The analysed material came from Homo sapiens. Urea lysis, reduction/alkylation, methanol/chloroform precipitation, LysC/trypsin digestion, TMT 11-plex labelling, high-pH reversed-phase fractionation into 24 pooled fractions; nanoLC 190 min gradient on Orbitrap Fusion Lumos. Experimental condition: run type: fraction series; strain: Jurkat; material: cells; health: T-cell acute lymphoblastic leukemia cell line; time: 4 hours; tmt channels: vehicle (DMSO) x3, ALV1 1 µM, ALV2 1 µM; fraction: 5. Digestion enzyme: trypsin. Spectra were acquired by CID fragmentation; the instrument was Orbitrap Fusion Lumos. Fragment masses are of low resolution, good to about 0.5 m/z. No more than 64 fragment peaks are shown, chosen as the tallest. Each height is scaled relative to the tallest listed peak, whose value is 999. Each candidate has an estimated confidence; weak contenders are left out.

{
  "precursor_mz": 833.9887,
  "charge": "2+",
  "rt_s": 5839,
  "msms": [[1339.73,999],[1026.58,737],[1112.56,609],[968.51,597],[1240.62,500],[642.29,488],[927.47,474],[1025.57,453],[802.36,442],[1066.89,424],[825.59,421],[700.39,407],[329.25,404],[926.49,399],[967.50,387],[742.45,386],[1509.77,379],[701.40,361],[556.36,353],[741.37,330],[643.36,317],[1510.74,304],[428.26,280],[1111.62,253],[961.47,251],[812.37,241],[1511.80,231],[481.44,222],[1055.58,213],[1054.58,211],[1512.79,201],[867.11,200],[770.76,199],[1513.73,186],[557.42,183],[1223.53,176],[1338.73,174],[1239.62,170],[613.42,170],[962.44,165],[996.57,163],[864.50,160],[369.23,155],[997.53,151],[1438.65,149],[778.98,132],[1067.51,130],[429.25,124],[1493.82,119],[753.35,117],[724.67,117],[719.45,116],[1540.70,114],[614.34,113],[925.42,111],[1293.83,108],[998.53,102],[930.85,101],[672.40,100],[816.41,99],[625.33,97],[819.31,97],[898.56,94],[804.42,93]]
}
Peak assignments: 642.29 [y6], 741.37 [y7], 967.50 [y9], 1054.58 [y10], 1111.62 [y11], 1239.62 [y12], 1338.73 [y13], 329.25 [b1], 428.26 [b2], 556.36 [b3], 613.42 [b4], 700.39 [b5], 926.49 [b7], 1025.57 [b8], 625.33 [y6-NH3], 672.40 [a5]
Likeliest peptide: [+229.1629]-VVQGSPEVPGITVR
How sure: confident
Calculated monoisotopic mass: 1665.9617 Da
Explained intensity: 28%
Bond coverage: 7 of 13
Organism: Homo sapiens
Neutral mass: 1665.963 Da
Stretches of unproven order: P6-E7, P9-R14